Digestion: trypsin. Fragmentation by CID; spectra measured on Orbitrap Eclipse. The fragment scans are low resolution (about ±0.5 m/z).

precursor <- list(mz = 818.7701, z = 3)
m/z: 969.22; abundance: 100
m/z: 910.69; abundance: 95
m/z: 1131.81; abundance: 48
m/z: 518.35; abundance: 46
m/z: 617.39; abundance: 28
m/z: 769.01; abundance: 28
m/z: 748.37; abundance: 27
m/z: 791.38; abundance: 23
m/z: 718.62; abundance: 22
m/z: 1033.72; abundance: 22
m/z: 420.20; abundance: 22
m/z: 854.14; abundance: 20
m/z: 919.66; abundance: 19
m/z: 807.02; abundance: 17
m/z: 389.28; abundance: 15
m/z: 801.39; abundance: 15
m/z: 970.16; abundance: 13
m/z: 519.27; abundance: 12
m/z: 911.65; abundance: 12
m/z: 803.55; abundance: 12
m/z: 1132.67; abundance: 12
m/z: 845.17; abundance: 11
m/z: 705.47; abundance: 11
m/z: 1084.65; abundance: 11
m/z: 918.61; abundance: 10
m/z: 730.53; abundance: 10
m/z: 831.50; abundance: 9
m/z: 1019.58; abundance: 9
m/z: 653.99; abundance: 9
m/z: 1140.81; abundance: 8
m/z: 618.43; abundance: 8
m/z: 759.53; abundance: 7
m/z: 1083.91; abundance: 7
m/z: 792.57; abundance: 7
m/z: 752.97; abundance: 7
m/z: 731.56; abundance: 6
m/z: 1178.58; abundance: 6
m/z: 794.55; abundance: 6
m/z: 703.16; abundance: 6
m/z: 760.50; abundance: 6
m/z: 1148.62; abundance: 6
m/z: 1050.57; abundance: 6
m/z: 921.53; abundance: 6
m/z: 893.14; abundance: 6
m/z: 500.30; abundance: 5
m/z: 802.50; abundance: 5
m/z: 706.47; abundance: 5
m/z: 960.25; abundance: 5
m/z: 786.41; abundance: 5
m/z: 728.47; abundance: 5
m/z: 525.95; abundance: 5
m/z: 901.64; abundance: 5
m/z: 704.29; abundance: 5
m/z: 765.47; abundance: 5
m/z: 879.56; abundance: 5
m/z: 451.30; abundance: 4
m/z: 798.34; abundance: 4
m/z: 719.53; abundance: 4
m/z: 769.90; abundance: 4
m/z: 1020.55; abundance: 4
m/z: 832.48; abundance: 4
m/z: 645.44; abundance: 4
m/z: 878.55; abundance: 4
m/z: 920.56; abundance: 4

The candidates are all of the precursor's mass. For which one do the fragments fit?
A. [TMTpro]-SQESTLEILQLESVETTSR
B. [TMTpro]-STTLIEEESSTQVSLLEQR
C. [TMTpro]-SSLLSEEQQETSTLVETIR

The peptide is [TMTpro]-SSLLSEEQQETSTLVETIR (C).

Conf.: 99%
Annotation:
389.28 y3
451.30 a2
500.30 y4-H2O
518.35 y4
519.27 y4 isotope
617.39 y5
618.43 y5 isotope
653.99 b9 2+
705.47 b4
706.47 b4 isotope
718.62 b10 2+
730.53 y6
769.01 b11 2+
803.55 b12-H2O 2+
831.50 y7
832.48 y7 isotope
854.14 b13-H2O 2+
910.69 b14-H2O 2+
918.61 y8
919.66 b14 2+
921.53 b6
969.22 b15 2+
1019.58 y9
1020.55 y9 isotope
1033.72 b16 2+
1050.57 b7
1131.81 b18-H2O 2+
1140.81 b18 2+
1148.62 y10
1178.58 b8